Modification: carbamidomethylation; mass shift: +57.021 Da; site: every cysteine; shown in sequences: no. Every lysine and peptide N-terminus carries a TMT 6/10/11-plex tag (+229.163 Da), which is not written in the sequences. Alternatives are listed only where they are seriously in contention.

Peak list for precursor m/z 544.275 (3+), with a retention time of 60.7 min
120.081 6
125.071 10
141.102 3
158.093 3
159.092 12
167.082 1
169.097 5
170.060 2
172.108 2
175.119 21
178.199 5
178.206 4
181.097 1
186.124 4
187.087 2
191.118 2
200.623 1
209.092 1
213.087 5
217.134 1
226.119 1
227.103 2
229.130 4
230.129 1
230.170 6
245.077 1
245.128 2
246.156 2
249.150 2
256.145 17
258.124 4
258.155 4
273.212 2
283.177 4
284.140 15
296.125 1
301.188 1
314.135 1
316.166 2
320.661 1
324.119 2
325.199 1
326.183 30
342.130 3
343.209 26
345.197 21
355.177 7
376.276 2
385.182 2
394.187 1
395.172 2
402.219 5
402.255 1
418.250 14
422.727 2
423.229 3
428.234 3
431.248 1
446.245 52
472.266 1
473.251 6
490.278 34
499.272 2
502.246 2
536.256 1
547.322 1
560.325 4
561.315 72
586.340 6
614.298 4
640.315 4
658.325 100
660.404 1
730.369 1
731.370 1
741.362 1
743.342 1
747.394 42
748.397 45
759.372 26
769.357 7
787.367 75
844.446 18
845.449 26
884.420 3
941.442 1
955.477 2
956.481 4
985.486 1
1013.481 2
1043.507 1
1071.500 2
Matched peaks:
m/z 120.081: immonium F
m/z 141.102: int PA-CO
m/z 158.093: y1-NH3
m/z 159.092: immonium W
m/z 169.097: int PA
m/z 172.108: y3^2
m/z 175.119: y1
m/z 209.092: int EP-H2O
m/z 213.087: int PD
m/z 217.134: int FP-CO
m/z 227.103: int EP
m/z 229.130: y2-NH3
m/z 230.129: int WA-CO
m/z 230.170: whole tag
m/z 245.077: int DE
m/z 245.128: int FP
m/z 246.156: y2
m/z 256.145: int PW-CO
m/z 258.124: int WA
m/z 284.140: int PW
m/z 296.125: int TPD-H2O
m/z 314.135: int TPD
m/z 316.166: int AFP
m/z 324.119: int PDE-H2O
m/z 325.199: y3-H2O
m/z 326.183: y3-NH3
m/z 342.130: int PDE
m/z 343.209: y3
m/z 345.197: b1
m/z 355.177: int PWA
m/z 418.250: a2
m/z 422.727: y7^2
m/z 428.234: b2-H2O
m/z 446.245: b2
m/z 472.266: y4-H2O
m/z 473.251: y4-NH3
m/z 490.278: y4
m/z 502.246: int PWAF
m/z 561.315: y5
m/z 640.315: b4-H2O
m/z 658.325: b4
m/z 730.369: y6-NH3
m/z 747.394: y6
m/z 759.372: a5
m/z 769.357: b5-H2O
m/z 787.367: b5
m/z 844.446: y7
m/z 884.420: b6
m/z 955.477: y8-H2O
m/z 1071.500: y9-NH3
Peptide call: DTPDEPWAFPAR, 99%
Formula: C72[13C]4H108N17[15N]O22
Calculated mass: 1629.7990 Da
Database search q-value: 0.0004
Taxon: Mus musculus
Measured neutral mass: 1629.803 Da

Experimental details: Sample origin: Mus musculus. Sample conditions: run type: fraction series; material: liver; genotype: Hlcs floxed; time: 24 h fasted; tmt mix: eGFP-injected control and iCre-injected Hlcs liver knockout; fraction: 20. Proteins were subjected to digestion with trypsin. Spectra were acquired by HCD fragmentation; the instrument was Orbitrap Fusion Lumos.